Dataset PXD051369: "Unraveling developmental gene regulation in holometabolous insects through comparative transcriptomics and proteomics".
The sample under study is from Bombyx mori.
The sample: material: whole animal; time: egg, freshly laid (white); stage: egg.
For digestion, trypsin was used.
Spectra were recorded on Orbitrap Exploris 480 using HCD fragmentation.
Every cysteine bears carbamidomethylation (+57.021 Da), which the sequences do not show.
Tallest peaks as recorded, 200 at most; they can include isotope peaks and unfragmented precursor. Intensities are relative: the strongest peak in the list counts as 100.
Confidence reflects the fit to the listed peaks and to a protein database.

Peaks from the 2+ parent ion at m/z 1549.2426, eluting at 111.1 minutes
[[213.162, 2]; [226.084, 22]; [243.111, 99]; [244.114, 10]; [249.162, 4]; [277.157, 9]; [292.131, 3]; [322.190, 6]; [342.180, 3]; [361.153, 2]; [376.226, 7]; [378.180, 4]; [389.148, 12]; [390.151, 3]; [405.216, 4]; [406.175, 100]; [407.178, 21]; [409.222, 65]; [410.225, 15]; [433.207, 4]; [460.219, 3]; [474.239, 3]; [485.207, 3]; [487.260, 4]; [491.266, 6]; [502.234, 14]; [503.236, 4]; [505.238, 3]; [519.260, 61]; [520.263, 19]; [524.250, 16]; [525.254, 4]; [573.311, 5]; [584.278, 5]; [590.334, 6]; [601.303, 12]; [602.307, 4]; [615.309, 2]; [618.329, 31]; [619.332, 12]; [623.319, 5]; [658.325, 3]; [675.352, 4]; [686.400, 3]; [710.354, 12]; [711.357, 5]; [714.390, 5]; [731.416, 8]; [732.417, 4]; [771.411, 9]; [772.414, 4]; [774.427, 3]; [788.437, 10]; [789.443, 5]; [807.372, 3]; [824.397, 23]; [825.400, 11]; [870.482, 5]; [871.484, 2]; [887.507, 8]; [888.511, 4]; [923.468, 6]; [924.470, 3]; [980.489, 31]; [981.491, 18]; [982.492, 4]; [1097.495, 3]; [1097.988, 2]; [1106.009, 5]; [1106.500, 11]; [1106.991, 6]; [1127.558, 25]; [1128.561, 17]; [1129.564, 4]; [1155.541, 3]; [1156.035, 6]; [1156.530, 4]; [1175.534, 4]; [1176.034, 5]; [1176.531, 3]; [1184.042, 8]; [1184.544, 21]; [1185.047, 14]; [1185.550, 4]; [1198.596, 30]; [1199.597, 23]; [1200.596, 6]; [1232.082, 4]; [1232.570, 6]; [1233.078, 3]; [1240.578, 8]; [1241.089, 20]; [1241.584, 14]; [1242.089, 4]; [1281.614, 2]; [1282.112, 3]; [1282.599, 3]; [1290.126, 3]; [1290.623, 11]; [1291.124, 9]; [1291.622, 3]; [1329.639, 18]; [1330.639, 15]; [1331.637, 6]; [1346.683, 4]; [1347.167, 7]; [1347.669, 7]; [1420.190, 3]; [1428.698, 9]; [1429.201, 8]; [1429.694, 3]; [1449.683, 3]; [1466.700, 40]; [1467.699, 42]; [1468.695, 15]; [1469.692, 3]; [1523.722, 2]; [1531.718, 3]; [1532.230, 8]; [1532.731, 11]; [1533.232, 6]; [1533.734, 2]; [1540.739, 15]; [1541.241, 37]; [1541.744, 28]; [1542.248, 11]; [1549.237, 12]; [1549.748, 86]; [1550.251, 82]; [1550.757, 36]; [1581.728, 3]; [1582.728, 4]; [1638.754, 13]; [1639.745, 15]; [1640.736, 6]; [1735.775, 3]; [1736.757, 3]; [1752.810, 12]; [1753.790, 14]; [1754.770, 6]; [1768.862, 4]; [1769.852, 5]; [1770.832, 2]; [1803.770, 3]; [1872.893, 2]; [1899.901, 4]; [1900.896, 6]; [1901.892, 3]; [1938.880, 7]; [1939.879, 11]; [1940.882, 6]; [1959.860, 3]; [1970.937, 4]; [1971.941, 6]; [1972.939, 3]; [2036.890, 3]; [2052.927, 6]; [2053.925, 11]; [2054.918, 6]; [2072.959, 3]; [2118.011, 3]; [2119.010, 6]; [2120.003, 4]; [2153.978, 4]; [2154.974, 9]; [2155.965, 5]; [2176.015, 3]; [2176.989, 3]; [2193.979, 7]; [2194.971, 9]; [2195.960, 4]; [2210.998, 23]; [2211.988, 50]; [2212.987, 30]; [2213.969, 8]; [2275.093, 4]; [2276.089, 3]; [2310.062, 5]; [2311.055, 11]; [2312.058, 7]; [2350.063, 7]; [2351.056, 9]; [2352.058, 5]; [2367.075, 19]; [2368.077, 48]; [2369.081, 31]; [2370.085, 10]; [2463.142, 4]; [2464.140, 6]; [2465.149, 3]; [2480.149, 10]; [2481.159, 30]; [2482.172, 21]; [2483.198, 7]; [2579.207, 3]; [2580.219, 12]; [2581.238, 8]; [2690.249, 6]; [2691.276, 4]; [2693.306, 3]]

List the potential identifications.
NQYLVLGVGTNWNGDHMAFGVNSVDSFR - very strong

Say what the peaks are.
[(322.190, "y_2"), (409.222, "y_3"), (524.250, "y_4"), (623.319, "y_5"), (710.354, "y_6"), (824.397, "y_7"), (923.468, "y_8"), (980.489, "y_9"), (1127.558, "y_10"), (1198.596, "y_11"), (1329.639, "y_12"), (1466.700, "y_13"), (1581.728, "y_14"), (1638.754, "y_15"), (1752.810, "y_16"), (1938.880, "y_17"), (2052.927, "y_18"), (2153.978, "y_19"), (2210.998, "y_20"), (1106.009, "y_20^2"), (2310.062, "y_21"), (1155.541, "y_21^2"), (2367.075, "y_22"), (1184.042, "y_22^2"), (2480.149, "y_23"), (1240.578, "y_23^2"), (2579.207, "y_24"), (1290.126, "y_24^2"), (243.111, "b_2"), (406.175, "b_3"), (519.260, "b_4"), (618.329, "b_5"), (731.416, "b_6"), (788.437, "b_7"), (887.507, "b_8"), (1768.862, "b_16"), (1899.901, "b_17"), (1970.937, "b_18"), (2118.011, "b_19"), (807.372, "y_7-17"), (1449.683, "y_13-17"), (1735.775, "y_16-17"), (2193.979, "y_20-17"), (1097.495, "y_20-17^2"), (2350.063, "y_22-17"), (1175.534, "y_22-17^2"), (2463.142, "y_23-17"), (1232.082, "y_23-17^2"), (1281.614, "y_24-17^2"), (226.084, "b_2-17"), (389.148, "b_3-17"), (502.234, "b_4-17"), (601.303, "b_5-17"), (714.390, "b_6-17"), (771.411, "b_7-17"), (870.482, "b_8-17"), (378.180, "a_3"), (491.266, "a_4"), (590.334, "a_5"), (1540.739, "precursor-17^2"), (213.162, "int. LV"), (249.162, "int. YL-28"), (277.157, "int. YL"), (292.131, "int. QY"), (376.226, "int. YLV"), (405.216, "int. QYL"), (407.178, "int. MAFG"), (244.114, "b_2 isotope"), (390.151, "b_3-17 isotope"), (410.225, "y_3 isotope"), (503.236, "b_4-17 isotope"), (520.263, "b_4 isotope"), (525.254, "y_4 isotope"), (602.307, "b_5-17 isotope"), (619.332, "b_5 isotope"), (711.357, "y_6 isotope"), (732.417, "b_6 isotope"), (772.414, "b_7-17 isotope"), (789.443, "b_7 isotope"), (825.400, "y_7 isotope"), (871.484, "b_8-17 isotope"), (888.511, "b_8 isotope"), (924.470, "y_8 isotope"), (981.491, "y_9 isotope"), (982.492, "y_9 2nd isotope"), (1097.988, "y_20-17^2 isotope"), (1128.561, "y_10 isotope"), (1129.564, "y_10 2nd isotope"), (1156.035, "y_21^2 isotope"), (1156.530, "y_21^2 2nd isotope"), (1176.034, "y_22-17^2 isotope"), (1176.531, "y_22-17^2 2nd isotope"), (1184.544, "y_22^2 isotope"), (1185.047, "y_22^2 2nd isotope"), (1185.550, "y_22^2 3rd isotope"), (1199.597, "y_11 isotope"), (1200.596, "y_11 2nd isotope"), (1241.089, "y_23^2 isotope"), (1241.584, "y_23^2 2nd isotope"), (1242.089, "y_23^2 3rd isotope"), (1282.112, "y_24-17^2 isotope"), (1330.639, "y_12 isotope"), (1331.637, "y_12 2nd isotope"), (1467.699, "y_13 isotope"), (1468.695, "y_13 2nd isotope"), (1469.692, "y_13 3rd isotope"), (1541.241, "precursor-17^2 isotope"), (1541.744, "precursor-17^2 2nd isotope"), (1542.248, "precursor-17^2 3rd isotope"), (1582.728, "y_14 isotope"), (1639.745, "y_15 isotope"), (1640.736, "y_15 2nd isotope"), (1769.852, "b_16 isotope"), (1900.896, "b_17 isotope"), (1901.892, "b_17 2nd isotope"), (1939.879, "y_17 isotope"), (1940.882, "y_17 2nd isotope"), (1971.941, "b_18 isotope"), (1972.939, "b_18 2nd isotope"), (2053.925, "y_18 isotope"), (2054.918, "y_18 2nd isotope"), (2119.010, "b_19 isotope"), (2120.003, "b_19 2nd isotope"), (2154.974, "y_19 isotope"), (2155.965, "y_19 2nd isotope"), (2194.971, "y_20-17 isotope"), (2195.960, "y_20-17 2nd isotope"), (2211.988, "y_20 isotope"), (2212.987, "y_20 2nd isotope"), (2311.055, "y_21 isotope"), (2312.058, "y_21 2nd isotope"), (2351.056, "y_22-17 isotope"), (2352.058, "y_22-17 2nd isotope"), (2368.077, "y_22 isotope"), (2369.081, "y_22 2nd isotope"), (2370.085, "y_22 3rd isotope"), (2464.140, "y_23-17 isotope"), (2465.149, "y_23-17 2nd isotope")]